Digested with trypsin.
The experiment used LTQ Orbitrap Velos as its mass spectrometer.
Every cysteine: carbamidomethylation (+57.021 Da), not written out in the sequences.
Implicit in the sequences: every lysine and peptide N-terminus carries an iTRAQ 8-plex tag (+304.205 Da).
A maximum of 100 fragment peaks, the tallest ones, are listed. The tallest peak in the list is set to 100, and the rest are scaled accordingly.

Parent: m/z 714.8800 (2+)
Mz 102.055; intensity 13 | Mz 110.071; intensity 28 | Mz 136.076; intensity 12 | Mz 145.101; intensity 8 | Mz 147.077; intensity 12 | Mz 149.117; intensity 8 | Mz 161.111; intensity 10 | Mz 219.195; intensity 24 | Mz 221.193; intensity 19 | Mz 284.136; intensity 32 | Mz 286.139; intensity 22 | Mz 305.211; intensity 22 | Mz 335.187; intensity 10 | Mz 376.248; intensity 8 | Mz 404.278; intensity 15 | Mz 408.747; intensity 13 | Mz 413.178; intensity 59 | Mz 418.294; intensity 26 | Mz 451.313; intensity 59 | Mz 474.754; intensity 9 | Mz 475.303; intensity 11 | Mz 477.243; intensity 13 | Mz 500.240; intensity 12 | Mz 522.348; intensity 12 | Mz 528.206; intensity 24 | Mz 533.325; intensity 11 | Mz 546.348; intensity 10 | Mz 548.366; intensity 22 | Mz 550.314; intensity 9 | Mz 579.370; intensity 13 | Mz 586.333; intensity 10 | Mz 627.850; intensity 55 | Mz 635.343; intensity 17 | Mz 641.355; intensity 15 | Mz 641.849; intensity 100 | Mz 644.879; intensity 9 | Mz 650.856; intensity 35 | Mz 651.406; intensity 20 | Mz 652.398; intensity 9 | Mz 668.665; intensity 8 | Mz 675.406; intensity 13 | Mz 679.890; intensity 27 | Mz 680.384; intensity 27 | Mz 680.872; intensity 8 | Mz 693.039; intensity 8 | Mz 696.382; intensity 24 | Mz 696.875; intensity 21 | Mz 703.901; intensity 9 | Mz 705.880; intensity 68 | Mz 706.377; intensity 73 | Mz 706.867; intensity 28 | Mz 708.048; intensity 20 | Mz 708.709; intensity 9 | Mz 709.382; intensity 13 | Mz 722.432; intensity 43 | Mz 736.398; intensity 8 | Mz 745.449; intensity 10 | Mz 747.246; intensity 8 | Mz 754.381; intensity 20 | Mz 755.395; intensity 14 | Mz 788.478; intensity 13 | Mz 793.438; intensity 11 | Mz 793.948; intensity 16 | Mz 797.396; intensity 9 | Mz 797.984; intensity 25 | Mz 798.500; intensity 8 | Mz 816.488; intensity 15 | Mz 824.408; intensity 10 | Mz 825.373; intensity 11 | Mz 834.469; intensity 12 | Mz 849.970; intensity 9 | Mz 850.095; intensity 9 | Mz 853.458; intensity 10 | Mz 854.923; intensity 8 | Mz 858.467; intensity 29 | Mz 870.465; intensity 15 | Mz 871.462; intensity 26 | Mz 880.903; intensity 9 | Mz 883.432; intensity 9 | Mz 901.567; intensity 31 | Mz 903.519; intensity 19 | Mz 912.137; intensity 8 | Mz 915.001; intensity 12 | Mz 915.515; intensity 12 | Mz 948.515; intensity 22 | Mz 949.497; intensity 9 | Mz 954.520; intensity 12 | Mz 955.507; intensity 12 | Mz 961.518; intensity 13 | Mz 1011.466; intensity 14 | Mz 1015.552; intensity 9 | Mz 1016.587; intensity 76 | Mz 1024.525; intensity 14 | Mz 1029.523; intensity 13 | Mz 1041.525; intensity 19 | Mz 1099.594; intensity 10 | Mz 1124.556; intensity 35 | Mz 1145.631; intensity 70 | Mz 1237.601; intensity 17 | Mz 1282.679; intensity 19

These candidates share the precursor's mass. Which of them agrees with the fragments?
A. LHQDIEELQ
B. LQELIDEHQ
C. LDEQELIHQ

Pick B, LQELIDEHQ. In terms of matched b and y ions, the counts are 5 for A, 16 for B and 8 for C.

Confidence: 0.99
Matched peaks:
ion	m/z
imm(E)	102.055
imm(H)	110.071
y1	147.077
y2	284.136
tag ion	305.211
y3	413.178
b1	418.294
y4	528.206
b2	546.348
b8++	641.849
b3	675.406
precursor-H2O++	705.880
precursor-NH3++	706.377
y6	754.381
b4	788.478
y7	883.432
b5	901.567
y8	1011.466
b6	1016.587
b7	1145.631
b8	1282.679